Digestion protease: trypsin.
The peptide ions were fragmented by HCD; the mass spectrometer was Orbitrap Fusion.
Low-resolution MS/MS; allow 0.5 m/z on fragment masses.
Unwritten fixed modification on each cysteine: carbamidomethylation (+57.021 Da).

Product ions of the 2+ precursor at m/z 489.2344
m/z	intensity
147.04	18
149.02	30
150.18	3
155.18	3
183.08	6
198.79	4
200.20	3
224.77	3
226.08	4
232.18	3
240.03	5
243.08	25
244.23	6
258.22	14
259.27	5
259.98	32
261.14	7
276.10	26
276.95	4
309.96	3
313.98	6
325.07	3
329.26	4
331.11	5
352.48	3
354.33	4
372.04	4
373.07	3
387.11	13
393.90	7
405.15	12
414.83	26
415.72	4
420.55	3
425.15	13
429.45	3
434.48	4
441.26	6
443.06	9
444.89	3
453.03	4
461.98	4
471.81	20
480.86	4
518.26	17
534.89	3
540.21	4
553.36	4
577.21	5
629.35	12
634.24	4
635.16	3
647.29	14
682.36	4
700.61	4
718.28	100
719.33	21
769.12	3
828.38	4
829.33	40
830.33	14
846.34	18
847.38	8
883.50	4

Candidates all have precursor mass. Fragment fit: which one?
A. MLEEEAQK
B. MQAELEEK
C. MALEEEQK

Candidate B. b and y ions with a match: 2 for A, 9 for B and 3 for C.

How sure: 99%
Peaks accounted for: 718.28 y6, 829.33 y7-NH3, 259.98 b2, 276.10 y2, 414.83 y7-H2O^2+, 243.08 b2-NH3, 719.33 y6 isotope, 147.04 y1, 846.34 y7, 518.26 y4, 647.29 y5, 830.33 y7-NH3 isotope, 387.11 y3-H2O, 405.15 y3, 629.35 y5-H2O, 443.06 b4-NH3, 847.38 y7 isotope, 313.98 b3-NH3, 331.11 b3, 828.38 y7-H2O